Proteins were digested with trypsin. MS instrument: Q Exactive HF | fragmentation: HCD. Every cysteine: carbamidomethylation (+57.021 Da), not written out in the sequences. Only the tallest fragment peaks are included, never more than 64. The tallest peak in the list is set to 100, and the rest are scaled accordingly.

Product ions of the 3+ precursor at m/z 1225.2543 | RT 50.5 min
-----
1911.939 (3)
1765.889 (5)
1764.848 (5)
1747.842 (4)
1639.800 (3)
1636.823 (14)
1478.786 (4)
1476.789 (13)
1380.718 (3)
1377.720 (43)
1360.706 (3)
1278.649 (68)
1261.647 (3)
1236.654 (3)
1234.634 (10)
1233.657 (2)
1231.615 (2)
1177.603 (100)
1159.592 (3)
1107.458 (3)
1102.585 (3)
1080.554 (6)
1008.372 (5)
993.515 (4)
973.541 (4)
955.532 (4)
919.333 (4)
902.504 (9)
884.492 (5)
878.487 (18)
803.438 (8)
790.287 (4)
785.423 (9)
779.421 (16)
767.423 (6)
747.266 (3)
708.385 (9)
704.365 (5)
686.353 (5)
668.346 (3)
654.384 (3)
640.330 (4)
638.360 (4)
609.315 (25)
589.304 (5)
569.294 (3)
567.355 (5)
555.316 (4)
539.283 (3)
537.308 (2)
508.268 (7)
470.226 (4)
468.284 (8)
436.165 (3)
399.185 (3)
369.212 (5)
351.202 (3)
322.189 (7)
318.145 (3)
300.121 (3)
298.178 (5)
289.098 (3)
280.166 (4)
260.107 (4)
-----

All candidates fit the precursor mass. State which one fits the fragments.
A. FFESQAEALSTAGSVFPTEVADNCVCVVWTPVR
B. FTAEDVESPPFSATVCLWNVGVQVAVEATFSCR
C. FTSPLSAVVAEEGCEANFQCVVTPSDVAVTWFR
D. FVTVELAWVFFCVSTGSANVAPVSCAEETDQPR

Answer: C

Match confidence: 99%
Ion assignments: 1177.60 is y10; 1278.65 is y11; 1377.72 is y12; 609.32 is y4; 878.49 is y7; 779.42 is y6; 1636.82 is y14; 1476.79 is y13; 902.50 is b9; 785.42 is b8-H2O; 708.39 is y5; 803.44 is b8; 468.28 is internal PLSAV; 508.27 is y3; 322.19 is y2; 1080.55 is y9; 884.49 is b9-H2O; 686.35 is b7-H2O; 567.36 is internal PLSAVV; 704.37 is b7; 589.30 is y10²⁺; 369.21 is internal PLSA; 298.18 is internal SPL; 260.11 is internal CV; 470.23 is internal PSDVA; 955.53 is b10-H2O; 280.17 is internal SPL-H2O; 973.54 is b10; 993.52 is y8; 1747.84 is y15-NH3; 300.12 is internal PSD; 1911.94 is y16; 1159.59 is y10-H2O; 1102.59 is b11; 569.29 is internal PSDVAV; 1360.71 is y12-NH3; 318.15 is b3-H2O; 289.10 is internal QC; 436.17 is internal FQC; 1231.62 is b12